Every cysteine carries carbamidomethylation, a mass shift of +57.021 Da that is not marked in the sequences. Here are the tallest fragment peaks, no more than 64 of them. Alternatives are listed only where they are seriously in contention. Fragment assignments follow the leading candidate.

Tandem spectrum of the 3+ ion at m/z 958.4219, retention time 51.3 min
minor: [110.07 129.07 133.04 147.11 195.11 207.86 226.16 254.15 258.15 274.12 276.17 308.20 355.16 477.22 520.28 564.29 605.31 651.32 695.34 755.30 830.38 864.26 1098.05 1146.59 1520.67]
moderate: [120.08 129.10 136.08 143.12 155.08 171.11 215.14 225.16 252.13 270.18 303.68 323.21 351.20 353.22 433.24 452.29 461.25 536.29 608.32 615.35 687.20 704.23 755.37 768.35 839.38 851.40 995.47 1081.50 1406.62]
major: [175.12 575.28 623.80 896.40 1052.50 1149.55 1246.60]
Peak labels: 623.80: y12²⁺, 896.40: y8, 1246.60: y12, 1149.55: y11, 575.28: y11²⁺, 1052.50: y10, 175.12: y1, 171.11: b2, 839.38: y7, 270.18: b3, 461.25: y4, 351.20: int. PPGV, 995.47: y9, 768.35: y6, 143.12: a2, 136.08: imm. Y, 120.08: imm. F, 252.13: int. PPG, 536.29: a5, 433.24: b4, 1406.62: y13, 155.08: int. PG, 608.32: y5, 564.29: b5, 1520.67: y14, 254.15: int. PGV, 133.04: imm. C(cam), 651.32: b6, 195.11: int. PP, 274.12: int. IC, 276.17: y2, 129.07: int. GA
Likeliest peptide: GLVYMSICGENENCPPGVGACFGQTR
Match probability: 99%
Close rivals: none found
Mods: only the fixed ones
Calculated mass: 2872.2401 Da
Explained intensity: 76%
Bond coverage: 18 of 25
From protein: Cation-independent mannose-6-phosphate receptor (IGF2R, P11717)
Protein positions: 1546-1571
Organism: Homo sapiens
Neutral mass: 2872.244 Da
Order taken from the database: G1-L2, I7-E12, G23-Q24

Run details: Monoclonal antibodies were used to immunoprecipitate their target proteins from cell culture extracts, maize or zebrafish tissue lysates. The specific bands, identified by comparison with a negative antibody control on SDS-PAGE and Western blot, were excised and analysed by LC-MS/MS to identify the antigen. Recorded for this sample: material: SDS-PAGE gel band of immunoprecipitate; treatment: immunoprecipitation with monoclonal antibody; extract: antibody pull-down, in-gel digest. The protease here was trypsin. Spectra were acquired by HCD fragmentation.